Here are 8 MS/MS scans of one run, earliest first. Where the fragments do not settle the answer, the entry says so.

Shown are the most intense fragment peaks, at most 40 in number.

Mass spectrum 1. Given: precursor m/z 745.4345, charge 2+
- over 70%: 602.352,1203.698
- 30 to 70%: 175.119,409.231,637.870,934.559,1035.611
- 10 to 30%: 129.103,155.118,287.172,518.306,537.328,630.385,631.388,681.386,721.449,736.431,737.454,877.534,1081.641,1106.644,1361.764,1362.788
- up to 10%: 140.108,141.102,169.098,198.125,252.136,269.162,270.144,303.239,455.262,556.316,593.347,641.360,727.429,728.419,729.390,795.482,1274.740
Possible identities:
#1 KSAPATGGVKK(+56.03)PHR (confidence 85%)
#2 KSAPATGGVK(+56.03)KPHR (confidence 5%)
The fragments leave the site open.
Chemical formula: C65H112N22O18
Mass error: +1.3 ppm
Bond coverage: 11 of 13
Observed mass: 1488.854 Da
Explained peaks (best match): 175.119: y1, 409.231: y3, 593.347: y4, 721.449: y5, 877.534: y7, 934.559: y8, 1035.611: y9, 518.306: y9(2+), 1106.644: y10, 1203.698: y11, 602.352: y11(2+), 1274.740: y12, 637.870: y12(2+), 1361.764: y13, 681.386: y13(2+), 287.172: b3, 455.262: b5, 1081.641: b11, 198.125: b2-H2O, 269.162: b3-H2O, 270.144: b3-NH3, 736.431: p-H2O(2+), 141.102: internal AP-CO, 169.098: internal AP

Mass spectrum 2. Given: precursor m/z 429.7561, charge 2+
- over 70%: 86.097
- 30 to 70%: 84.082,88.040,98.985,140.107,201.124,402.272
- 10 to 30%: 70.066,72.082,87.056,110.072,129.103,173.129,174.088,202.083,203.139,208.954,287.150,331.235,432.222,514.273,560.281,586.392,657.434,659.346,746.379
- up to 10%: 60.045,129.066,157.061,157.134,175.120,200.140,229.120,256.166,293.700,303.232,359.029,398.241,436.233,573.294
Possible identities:
#1 NSAK(+56.03)AKK(+56.03) (confidence 55%)
#2 NSAK(+56.03)AK(+56.03)K (confidence 35%)
The fragments leave the site open.
Observed mass: 857.498 Da
Explained peaks (best match): 203.139: y1, 331.235: y2, 402.272: y3, 586.392: y4, 293.700: y4(2+), 657.434: y5, 202.083: b2, 87.056: a1, 174.088: a2, 60.045: S immonium, 84.082: K-NH3 immonium

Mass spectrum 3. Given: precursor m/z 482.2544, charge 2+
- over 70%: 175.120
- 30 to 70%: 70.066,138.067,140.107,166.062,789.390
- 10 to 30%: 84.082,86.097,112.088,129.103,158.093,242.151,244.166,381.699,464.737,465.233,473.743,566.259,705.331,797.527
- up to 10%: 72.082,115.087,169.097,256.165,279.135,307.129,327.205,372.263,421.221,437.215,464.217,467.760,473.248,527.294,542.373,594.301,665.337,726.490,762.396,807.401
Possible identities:
#1 GK(+56.03)REFDR (confidence 90%)
Chemical formula: C41H66N14O13
Mass error: +0.9 ppm
Bond coverage: 4 of 6
Observed mass: 962.494 Da
Explained peaks: 175.120: y1, 437.215: y3, 566.259: y4, 242.151: b2, 527.294: b4, 789.390: b6, 158.093: y1-NH3, 705.331: y5-NH3, 473.248: p-H2O(2+), 473.743: p-NH3(2+), 112.088: R-NH3 immonium

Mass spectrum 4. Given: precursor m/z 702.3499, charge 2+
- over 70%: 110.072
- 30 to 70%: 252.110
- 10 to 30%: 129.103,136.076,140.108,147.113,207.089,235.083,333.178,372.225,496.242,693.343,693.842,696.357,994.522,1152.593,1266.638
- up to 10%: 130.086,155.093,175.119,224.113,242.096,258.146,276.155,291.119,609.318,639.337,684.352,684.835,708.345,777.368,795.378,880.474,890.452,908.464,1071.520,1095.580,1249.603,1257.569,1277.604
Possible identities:
#1 HNGTGGK(+56.03)SIYGEK (confidence 90%)
Chemical formula: C60H94N18O21
Mass error: +0.8 ppm
Bond coverage: 11 of 12
Observed mass: 1402.685 Da
Explained peaks: 147.113: y1, 276.155: y2, 333.178: y3, 496.242: y4, 696.357: y6, 880.474: y7, 994.522: y9, 1095.580: y10, 1152.593: y11, 1266.638: y12, 252.110: b2, 708.345: b7, 795.378: b8, 908.464: b9, 1071.520: b10, 129.103: y1-H2O, 130.086: y1-NH3, 258.146: y2-H2O, 1249.603: y12-NH3, 235.083: b2-NH3, 291.119: b3-H2O, 777.368: b8-H2O, 890.452: b9-H2O, 224.113: a2, 693.343: p-H2O(2+), 693.842: p-NH3(2+), 110.072: H immonium, 136.076: Y immonium

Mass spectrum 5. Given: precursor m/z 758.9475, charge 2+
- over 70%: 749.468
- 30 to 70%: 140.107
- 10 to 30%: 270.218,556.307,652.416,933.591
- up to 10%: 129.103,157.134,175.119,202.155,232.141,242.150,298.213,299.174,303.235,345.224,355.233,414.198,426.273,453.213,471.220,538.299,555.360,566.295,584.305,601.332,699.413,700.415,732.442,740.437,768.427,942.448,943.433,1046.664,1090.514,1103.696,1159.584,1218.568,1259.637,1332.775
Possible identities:
#1 K(+56.03)GGDGIK(+56.03)PPPIIGR (confidence 85%)
#2 (+56.03)-KGGDGIK(+56.03)PPPIIGR (confidence 5%)
The fragments leave the site open.
Chemical formula: C69H117N19O19
Mass error: +2.1 ppm
Bond coverage: 12 of 13
Observed mass: 1515.880 Da
Explained peaks (best match): 175.119: y1, 232.141: y2, 345.224: y3, 555.360: y5, 652.416: y6, 749.468: y7, 933.591: y8, 1103.696: y10, 1332.775: y13, 242.150: b2, 299.174: b3, 414.198: b4, 471.220: b5, 584.305: b6, 768.427: b7, 732.442: y7-NH3, 453.213: b5-H2O, 566.295: b6-H2O, 157.134: a1, 556.307: a6, 270.218: internal IK(+56.03)-CO, 298.213: internal IK(+56.03), 355.233: internal GIK(+56.03)

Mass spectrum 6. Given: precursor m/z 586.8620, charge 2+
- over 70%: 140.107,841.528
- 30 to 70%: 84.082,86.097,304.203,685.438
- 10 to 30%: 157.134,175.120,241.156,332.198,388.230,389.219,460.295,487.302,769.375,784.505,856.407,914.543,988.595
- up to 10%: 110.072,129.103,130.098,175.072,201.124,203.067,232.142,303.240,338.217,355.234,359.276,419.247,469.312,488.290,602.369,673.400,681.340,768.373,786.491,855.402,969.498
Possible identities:
#1 K(+56.03)FGVVVVGVGR (confidence 85%)
Chemical formula: C55H93N15O13
Mass error: +1.5 ppm
Bond coverage: 8 of 10
Observed mass: 1171.709 Da
Explained peaks: 175.120: y1, 232.142: y2, 388.230: y4, 487.302: y5, 685.438: y7, 784.505: y8, 841.528: y9, 988.595: y10, 332.198: b2, 389.219: b3, 488.290: b4, 157.134: a1, 304.203: a2, 460.295: a4, 355.234: internal GVVV

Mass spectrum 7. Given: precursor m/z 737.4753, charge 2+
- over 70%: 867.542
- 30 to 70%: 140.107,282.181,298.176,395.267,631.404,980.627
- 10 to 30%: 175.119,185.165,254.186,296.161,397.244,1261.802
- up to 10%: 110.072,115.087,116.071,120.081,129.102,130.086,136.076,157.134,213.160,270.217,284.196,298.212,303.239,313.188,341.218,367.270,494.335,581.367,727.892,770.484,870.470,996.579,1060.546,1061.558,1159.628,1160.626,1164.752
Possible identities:
#1 VLPK(+56.03)LPQK(+56.03)VALR (confidence 90%)
Chemical formula: C70H124N18O16
Mass error: -5.6 ppm
Bond coverage: 6 of 11
Observed mass: 1472.936 Da
Explained peaks: 175.119: y1, 770.484: y6, 867.542: y7, 980.627: y8, 1164.752: y9, 1261.802: y10, 631.404: y10(2+), 213.160: b2, 494.335: b4, 185.165: a2, 254.186: internal PK(+56.03)-CO, 270.217: internal K(+56.03)L-CO, 282.181: internal PK(+56.03), 284.196: internal K(+56.03)V, 298.212: internal K(+56.03)L, 313.188: internal QK(+56.03), 395.267: internal LPK(+56.03)

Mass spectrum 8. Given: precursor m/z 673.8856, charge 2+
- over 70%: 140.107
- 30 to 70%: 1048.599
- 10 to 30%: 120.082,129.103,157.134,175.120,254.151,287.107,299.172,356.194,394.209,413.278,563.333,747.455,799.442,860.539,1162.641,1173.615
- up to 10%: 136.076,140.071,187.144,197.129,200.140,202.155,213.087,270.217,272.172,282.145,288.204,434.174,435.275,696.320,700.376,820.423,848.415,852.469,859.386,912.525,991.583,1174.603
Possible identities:
#1 K(+56.03)NGMIK(+56.03)QFLR (confidence 85%)
Chemical formula: C61H103N17O15S
Mass error: +1.9 ppm
Bond coverage: 9 of 9
Observed mass: 1345.757 Da
Explained peaks: 175.120: y1, 288.204: y2, 435.275: y3, 563.333: y4, 747.455: y5, 860.539: y6, 991.583: y7, 1048.599: y8, 1162.641: y9, 299.172: b2, 356.194: b3, 282.145: b2-NH3, 157.134: a1, 120.082: F immonium

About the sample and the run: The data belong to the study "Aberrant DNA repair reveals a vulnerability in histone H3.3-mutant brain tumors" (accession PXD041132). Organism: Homo sapiens. Experimental condition: strain: U2OS; material: cells (histone gel bands from total extract). Protease used: trypsin. Instrument: Q Exactive HF (fragmentation by HCD).